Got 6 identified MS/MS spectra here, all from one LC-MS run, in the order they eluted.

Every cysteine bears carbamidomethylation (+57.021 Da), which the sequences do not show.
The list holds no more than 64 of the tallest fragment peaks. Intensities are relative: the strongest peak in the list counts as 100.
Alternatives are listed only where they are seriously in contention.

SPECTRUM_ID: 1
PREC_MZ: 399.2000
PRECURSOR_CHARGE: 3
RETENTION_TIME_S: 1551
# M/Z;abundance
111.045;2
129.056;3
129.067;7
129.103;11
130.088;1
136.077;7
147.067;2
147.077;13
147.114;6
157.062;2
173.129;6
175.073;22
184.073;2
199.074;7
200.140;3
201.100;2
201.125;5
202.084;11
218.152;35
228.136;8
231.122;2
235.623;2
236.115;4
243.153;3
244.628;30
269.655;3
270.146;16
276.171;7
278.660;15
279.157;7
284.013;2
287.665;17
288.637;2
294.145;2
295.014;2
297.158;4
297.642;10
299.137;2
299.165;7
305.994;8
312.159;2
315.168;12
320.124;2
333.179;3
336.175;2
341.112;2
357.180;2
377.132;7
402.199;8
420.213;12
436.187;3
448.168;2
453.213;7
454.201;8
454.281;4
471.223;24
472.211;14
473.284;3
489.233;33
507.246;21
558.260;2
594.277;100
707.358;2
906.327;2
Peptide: SSLNSISSSDAK
ID confidence: confident, 99%
Not ruled out: n/a
Backbone bonds with an ion: 9 of 11; Protein match: Dual specificity calcium/calmodulin-dependent 3',5'-cyclic nucleotide phosphodiesterase 1C (PDE1C, Q14123); Residues: 468-479; Order not shown by the fragments: L3-N4
Peak assignments: 129.103 y1-H2O, 130.088 y1-NH3, 147.077 a2, 147.114 y1, 157.062 b2-H2O, 175.073 b2, 184.073 int(NS-H2O), 200.140 y2-H2O, 201.125 y2-NH3, 202.084 int(NS), 218.152 y2, 228.136 int(LN), 270.146 b3-H2O, 288.637 y6-H2O++, 297.642 y6++, 315.168 y3-H2O, 333.179 y3, 377.132 int(SSSD), 402.199 b4, 420.213 y4, 471.223 b5-H2O, 472.211 b5-NH3, 489.233 b5, 507.246 y5, 594.277 y6, 707.358 y7

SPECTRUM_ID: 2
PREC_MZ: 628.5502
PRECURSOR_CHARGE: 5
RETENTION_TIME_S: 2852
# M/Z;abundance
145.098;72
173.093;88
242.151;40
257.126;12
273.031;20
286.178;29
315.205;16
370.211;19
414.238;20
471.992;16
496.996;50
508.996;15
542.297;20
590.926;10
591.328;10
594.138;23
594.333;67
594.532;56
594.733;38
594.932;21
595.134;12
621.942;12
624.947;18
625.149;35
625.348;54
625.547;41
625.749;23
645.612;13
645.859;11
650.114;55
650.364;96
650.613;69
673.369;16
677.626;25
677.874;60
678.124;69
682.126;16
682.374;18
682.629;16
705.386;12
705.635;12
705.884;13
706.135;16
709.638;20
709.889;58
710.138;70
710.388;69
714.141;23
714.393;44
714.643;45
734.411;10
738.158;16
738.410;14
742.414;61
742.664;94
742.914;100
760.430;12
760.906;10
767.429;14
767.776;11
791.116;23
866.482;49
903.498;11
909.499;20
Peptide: TALQQPEAIEKPKALSLMLHTADISHPAK
ID confidence: probable, 90%
Not ruled out: n/a
Backbone bonds with an ion: 7 of 28; Protein match: Dual specificity calcium/calmodulin-dependent 3',5'-cyclic nucleotide phosphodiesterase 1C (PDE1C, Q14123); Residues: 354-382; Order not shown by the fragments: T1-A2, P6-E7, A8-L15, S16-H26, P27-K29
Peak assignments: 145.098 a2, 173.093 b2, 286.178 b3, 315.205 y3, 414.238 b4, 542.297 b5, 624.947 precursor-H2O^5, 625.149 precursor-NH3^5, 625.348 precursor-NH3^5 iso1, 625.547 precursor-NH3^5 iso2, 625.749 precursor-NH3^5 iso3, 760.906 y14++, 791.116 y22+++, 866.482 y24+++

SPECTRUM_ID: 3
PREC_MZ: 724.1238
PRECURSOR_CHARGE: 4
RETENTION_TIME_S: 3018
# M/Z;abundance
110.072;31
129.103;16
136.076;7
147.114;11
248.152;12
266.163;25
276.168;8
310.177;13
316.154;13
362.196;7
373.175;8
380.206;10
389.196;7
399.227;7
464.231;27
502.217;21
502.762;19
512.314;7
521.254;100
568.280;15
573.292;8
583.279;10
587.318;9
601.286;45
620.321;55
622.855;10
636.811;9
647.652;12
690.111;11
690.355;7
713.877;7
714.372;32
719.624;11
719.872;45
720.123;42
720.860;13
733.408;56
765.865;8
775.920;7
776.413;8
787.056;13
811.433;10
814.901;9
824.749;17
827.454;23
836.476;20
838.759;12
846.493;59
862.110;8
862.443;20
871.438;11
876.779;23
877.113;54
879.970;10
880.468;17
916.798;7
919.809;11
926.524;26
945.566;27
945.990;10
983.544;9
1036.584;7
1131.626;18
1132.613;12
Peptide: HKNPYHNLMHAADVTQTVHYLLYK
ID confidence: confident, 99%
Not ruled out: n/a
Backbone bonds with an ion: 12 of 23; Protein match: Dual specificity calcium/calmodulin-dependent 3',5'-cyclic nucleotide phosphodiesterase 1C (PDE1C, Q14123); Residues: 223-246; Order not shown by the fragments: H1-K2, P4-H6, N7-L8, A12-V14, T15-Q16, T17-V18, H19-L22
Peak assignments: 110.072 Imm-H, 129.103 y1-H2O, 136.076 Imm-Y, 147.114 y1, 248.152 b2-H2O, 266.163 b2, 310.177 y2, 316.154 int(DVT), 362.196 b3-H2O, 380.206 b3, 389.196 b6++, 502.762 b8++, 568.280 b9++, 636.811 b10++, 719.624 precursor-H2O++++, 719.872 precursor-NH3++++, 720.123 precursor-NH3++++ iso1, 775.920 y13++, 811.433 y14++, 814.901 b14++, 836.476 y6, 838.759 y21+++, 862.110 b22+++, 862.443 b22+++ iso1, 876.779 y22+++, 877.113 y22+++ iso1, 879.970 y15++, 880.468 y15++ iso1, 1036.584 y8

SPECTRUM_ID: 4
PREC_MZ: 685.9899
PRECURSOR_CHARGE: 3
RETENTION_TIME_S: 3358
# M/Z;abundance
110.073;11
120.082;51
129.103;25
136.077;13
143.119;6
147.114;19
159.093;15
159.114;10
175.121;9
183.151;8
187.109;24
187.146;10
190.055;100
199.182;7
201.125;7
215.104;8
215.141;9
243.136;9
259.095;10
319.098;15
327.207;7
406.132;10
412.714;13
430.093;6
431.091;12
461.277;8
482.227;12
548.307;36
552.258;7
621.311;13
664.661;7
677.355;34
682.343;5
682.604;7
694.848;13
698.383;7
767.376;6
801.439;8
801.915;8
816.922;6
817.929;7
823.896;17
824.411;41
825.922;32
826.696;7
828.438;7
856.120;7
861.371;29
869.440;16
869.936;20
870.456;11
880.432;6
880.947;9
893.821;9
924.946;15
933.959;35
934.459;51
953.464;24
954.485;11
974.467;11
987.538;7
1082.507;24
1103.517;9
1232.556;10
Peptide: [Acetyl]-M[Oxidation]ESPTKEIEEFESNSLK
ID confidence: confident, 99%
Not ruled out: n/a
Backbone bonds with an ion: 11 of 16; Protein match: Dual specificity calcium/calmodulin-dependent 3',5'-cyclic nucleotide phosphodiesterase 1C (PDE1C, Q14123); Residues: 1-17; Order not shown by the fragments: P4-E7, N14-L16
Peak assignments: 120.082 Imm-F, 129.103 y1-H2O, 147.114 y1, 190.055 b1, 201.125 int(SL), 215.141 int(EI-CO), 243.136 int(EI), 259.095 int(EE), 319.098 b2, 327.207 int(PTK), 406.132 b3, 412.714 y7++, 461.277 y4, 548.307 y5, 552.258 b9++, 664.661 precursor-CH4SO+++, 677.355 y6, 816.922 y14-H2O++, 825.922 y14++, 861.371 b7, 869.440 y15++, 869.936 y15++ iso1, 924.946 y16-H2O++, 933.959 y16++, 934.459 y16++ iso1, 953.464 y8, 974.467 b8, 1082.507 y9, 1232.556 b10

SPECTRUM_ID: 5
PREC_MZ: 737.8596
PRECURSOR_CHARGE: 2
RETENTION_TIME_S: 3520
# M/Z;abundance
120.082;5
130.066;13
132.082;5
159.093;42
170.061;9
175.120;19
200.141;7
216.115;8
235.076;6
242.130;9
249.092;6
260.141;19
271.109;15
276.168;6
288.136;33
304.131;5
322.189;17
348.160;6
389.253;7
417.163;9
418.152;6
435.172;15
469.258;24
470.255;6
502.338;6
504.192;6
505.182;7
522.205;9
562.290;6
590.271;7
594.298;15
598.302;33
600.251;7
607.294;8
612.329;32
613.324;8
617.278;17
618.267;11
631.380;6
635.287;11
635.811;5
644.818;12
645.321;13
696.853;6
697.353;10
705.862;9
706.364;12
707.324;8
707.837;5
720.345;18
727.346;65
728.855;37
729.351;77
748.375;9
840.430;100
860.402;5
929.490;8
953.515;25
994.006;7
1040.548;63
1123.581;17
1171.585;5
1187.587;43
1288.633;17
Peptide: WTM[Oxidation]SLLEEFFR
ID confidence: confident, 99%
Not ruled out: n/a
Backbone bonds with an ion: 10 of 10; Protein match: Dual specificity calcium/calmodulin-dependent 3',5'-cyclic nucleotide phosphodiesterase 1C (PDE1C, Q14123); Residues: 390-400; Order not shown by the fragments: none
Peak assignments: 120.082 Imm-F, 159.093 Imm-W, 175.120 y1, 235.076 int(M[Oxidation]S), 249.092 int(TM[Oxidation]), 260.141 a2, 288.136 b2, 322.189 y2, 348.160 int(M[Oxidation]SL), 417.163 b3-H2O, 435.172 b3, 469.258 y3, 504.192 b4-H2O, 522.205 b4, 594.298 y9++, 598.302 y4, 607.294 a5, 617.278 b5-H2O, 635.287 b5, 635.811 y10-H2O++, 644.818 y10++, 645.321 y10++ iso1, 705.862 precursor-CH4SO++, 706.364 precursor-CH4SO++ iso1, 727.346 y5, 728.855 precursor-H2O++, 729.351 precursor-NH3++, 748.375 b6, 840.430 y6, 953.515 y7, 1040.548 y8, 1123.581 y9-CH4SO, 1187.587 y9, 1288.633 y10

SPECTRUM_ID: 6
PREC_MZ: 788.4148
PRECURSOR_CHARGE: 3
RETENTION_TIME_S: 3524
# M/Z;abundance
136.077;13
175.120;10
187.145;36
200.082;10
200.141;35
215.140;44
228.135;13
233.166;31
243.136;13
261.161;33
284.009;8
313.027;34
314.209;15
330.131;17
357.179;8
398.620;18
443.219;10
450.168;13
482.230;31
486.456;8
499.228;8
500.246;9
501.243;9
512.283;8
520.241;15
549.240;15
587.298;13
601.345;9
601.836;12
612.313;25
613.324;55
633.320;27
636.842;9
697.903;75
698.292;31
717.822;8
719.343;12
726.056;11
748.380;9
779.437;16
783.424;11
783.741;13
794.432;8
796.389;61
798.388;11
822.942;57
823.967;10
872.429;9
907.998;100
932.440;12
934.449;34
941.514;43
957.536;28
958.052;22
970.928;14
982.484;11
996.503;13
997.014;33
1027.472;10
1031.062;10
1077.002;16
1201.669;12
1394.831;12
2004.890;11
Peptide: TSNM[Oxidation]VGLSYPPAVIEALKDVDK
ID confidence: probable, 90%
Not ruled out: n/a
Backbone bonds with an ion: 6 of 21; Protein match: Dual specificity calcium/calmodulin-dependent 3',5'-cyclic nucleotide phosphodiesterase 1C (PDE1C, Q14123); Residues: 147-168; Order not shown by the fragments: T1-N3, G6-L7, P10-K22
Peak assignments: 136.077 Imm-Y, 330.131 int(DVD), 450.168 b4, 549.240 b5, 587.298 y5-NH3, 697.903 y13++, 719.343 b7, 779.437 y14++, 822.942 y15++, 907.998 y17++, 957.536 y18++, 1031.062 y19++

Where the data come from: Material from Homo sapiens was analysed. Protein digestion was performed with trypsin. Ion dissociation was performed by HCD.